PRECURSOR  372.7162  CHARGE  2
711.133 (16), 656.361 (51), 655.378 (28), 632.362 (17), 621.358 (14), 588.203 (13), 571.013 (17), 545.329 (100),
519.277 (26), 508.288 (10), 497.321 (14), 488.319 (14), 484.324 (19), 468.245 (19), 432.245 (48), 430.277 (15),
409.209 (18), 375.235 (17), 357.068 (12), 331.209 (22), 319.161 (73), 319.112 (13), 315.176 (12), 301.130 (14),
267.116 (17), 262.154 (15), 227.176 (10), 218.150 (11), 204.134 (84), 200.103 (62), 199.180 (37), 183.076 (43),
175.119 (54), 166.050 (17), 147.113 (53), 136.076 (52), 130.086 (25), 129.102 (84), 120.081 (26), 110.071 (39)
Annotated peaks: y_1+ +K at 147.113, y_2+ +G at 204.134, y_3+ +D at 319.161, y_4+ +L at 432.245, y_5+ +L at 545.329, b_2+ +AQ at 200.103, y_1-H2O+ at 129.102, y_1-NH3+ at 130.086, y_6-H2O+ at 655.378, y_6-NH3+ at 656.361, b_2-NH3+ at 183.076, internal-LL-CO at 199.180, internal-LL at 227.176
Leading candidate: AQLLDGK - 0.98
Modified residues: none
Formula: C32H57N9O11
Monoisotopic mass: 743.4178 Da
Intensity explained: 57%
Bond coverage: 5 of 6
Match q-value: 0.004
Measured neutral mass: 743.418 Da

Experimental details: The peptides result from digestion with trypsin. The measurements were made on Orbitrap Exploris 480.